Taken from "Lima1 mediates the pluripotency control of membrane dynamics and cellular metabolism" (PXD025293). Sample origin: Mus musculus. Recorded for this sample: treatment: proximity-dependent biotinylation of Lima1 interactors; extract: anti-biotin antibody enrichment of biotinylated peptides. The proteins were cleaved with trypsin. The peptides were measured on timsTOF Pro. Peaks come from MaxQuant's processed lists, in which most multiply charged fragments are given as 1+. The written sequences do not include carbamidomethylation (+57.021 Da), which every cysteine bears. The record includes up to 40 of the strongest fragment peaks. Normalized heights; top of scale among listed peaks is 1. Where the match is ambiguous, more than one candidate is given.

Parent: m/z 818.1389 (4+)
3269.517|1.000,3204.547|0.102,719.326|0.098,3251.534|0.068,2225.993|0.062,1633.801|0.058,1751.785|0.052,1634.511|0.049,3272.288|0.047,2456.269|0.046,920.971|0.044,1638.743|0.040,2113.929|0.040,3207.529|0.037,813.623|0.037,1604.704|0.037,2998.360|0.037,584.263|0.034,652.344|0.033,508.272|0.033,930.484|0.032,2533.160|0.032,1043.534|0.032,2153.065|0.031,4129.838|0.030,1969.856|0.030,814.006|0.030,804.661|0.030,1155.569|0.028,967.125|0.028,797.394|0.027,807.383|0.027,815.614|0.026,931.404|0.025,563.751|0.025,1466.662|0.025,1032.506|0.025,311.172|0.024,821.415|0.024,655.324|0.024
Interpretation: GTLTADKNEILFSEFHINYNNEPHM[Oxidation]YR (prob. 90%)
Modified residues: oxidation on M25
Formula: C145H213N39O46S
Calculated monoisotopic mass: 3268.5248 Da
Explained intensity: 56%
Bonds covered: 7 of 26
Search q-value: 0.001
Protein: Probable tRNA(His) guanylyltransferase (Thg1l, Q9CY52)
Protein positions: 210-236
Protein's organism: Mus musculus
Measured neutral mass: 3268.526 Da
Order not shown by the fragments: G1-L3, T4-I10, S13-E14, F15-H16, I17-E22, P23-R27
Annotation:
3269.517: parent
719.326: y5
2113.929: y16
813.623: parent-18^4
2998.360: y24
584.263: y13^3
652.344: b12^2
2533.160: b22-18
1043.534: b10
931.404: y14-18^2
1466.662: y11